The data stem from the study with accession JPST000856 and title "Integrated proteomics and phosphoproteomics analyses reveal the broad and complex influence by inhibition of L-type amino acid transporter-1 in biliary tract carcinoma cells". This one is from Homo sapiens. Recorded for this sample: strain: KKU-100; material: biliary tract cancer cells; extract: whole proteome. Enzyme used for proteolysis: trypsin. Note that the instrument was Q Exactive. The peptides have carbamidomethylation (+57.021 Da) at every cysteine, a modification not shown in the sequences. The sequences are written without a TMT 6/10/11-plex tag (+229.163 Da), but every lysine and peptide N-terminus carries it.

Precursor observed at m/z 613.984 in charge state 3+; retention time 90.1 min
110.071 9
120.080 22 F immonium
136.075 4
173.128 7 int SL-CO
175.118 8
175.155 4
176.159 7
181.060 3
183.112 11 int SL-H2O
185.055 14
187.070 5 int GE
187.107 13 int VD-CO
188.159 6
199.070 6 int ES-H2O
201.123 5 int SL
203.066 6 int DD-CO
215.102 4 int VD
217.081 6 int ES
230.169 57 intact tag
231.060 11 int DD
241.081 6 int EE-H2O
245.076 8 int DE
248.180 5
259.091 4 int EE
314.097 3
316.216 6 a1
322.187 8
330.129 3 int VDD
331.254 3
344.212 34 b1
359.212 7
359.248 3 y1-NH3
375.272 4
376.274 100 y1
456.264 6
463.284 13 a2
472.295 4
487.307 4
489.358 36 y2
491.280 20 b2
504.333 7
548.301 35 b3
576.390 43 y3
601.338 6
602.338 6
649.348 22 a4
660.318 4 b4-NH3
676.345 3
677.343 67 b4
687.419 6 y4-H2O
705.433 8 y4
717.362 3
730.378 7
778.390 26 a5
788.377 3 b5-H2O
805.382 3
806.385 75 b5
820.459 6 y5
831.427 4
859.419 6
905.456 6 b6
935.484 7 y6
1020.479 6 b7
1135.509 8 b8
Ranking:
1) NFGEEVDDESLK | 99%
Molecular formula: C74[13C]8H128N16[15N]2O29
Monoisotopic mass: 1838.9304 Da
Intensity explained: 83%
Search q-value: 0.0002
Protein match: Polyadenylate-binding protein 4 (PABPC4, Q13310)
Order not shown by the fragments: none